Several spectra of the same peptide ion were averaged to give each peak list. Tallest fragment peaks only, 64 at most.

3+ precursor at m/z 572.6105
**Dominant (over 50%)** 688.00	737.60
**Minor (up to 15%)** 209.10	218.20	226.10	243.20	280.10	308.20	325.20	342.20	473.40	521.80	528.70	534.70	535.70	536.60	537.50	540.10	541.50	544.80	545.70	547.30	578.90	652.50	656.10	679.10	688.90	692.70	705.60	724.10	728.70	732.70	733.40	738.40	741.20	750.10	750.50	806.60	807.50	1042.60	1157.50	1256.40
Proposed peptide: NQVAM(+15.99)NPHNTIFDAK
ID confidence: confident, 99%
PTMs: oxidation on M5
Intensity explained: 75%
Bond coverage: 5 of 14
Marked peaks:
y2	218.20
b2-NH3	226.10
b2	243.20
b3	342.20
y9++	521.80
y11++	652.50
y12++	688.00
y13++	737.60
b13++	750.10
y9	1042.60

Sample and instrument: The biological source of the sample is Schizosaccharomyces pombe. Acquired with CID fragmentation. Fragment masses are of low resolution, good to about 0.5 m/z.